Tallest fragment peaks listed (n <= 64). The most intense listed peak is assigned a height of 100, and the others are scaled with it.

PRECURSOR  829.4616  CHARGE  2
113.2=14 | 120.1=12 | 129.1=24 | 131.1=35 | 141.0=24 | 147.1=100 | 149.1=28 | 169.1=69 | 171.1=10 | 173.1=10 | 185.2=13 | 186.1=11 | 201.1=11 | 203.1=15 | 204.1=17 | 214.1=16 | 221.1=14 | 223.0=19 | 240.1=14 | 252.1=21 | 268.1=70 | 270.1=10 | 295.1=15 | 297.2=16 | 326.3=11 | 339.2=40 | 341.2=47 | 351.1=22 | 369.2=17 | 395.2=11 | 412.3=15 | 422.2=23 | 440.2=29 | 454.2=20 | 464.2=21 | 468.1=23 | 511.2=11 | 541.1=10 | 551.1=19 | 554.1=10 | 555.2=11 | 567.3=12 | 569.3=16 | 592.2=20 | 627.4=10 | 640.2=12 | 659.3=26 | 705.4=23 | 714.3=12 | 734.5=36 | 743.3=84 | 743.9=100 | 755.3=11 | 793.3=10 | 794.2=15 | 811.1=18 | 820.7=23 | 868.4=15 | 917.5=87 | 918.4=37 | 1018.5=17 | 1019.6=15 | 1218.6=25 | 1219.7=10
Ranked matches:
1) ATPAVAETPDIKLFGK: 99%
Modifications: none; Formula: C76H124N18O23; Calculated monoisotopic mass: 1656.9087 Da; Explained intensity: 49%; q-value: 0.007; Protein match: Small ribosomal subunit protein uS7 (Rps5, P97461); Position in protein: 7-22; Residues whose order the peaks leave open: P9-D10
Matched peaks: y1 at 147.1 | y2 at 204.1 | y3 at 351.1 | y4 at 464.2 | y5 at 592.2 | y6 at 705.4 | y8 at 917.5 | y9 at 1018.5 | y11 at 1218.6 | y12 2+ at 659.3 | y14 2+ at 743.9 | y15 2+ at 794.2 | b2 at 173.1 | b3 at 270.1 | b4 at 341.2 | b5 at 440.2 | b6 at 511.2 | b7 at 640.2 | y14-H2O 2+ at 734.5 | b3-H2O at 252.1 | b5-H2O at 422.2 | a5 at 412.3 | precursor-H2O 2+ at 820.7 | immonium F at 120.1 | y8 isotope at 918.4 | y11 isotope at 1219.7

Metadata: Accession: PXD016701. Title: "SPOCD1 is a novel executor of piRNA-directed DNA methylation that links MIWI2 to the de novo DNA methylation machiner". Organism of origin: Mus musculus. enzyme=trypsin. The fragmentation method was HCD, and the measurements were made on Orbitrap Fusion Lumos. Expect fragment mass errors of up to 0.5 m/z.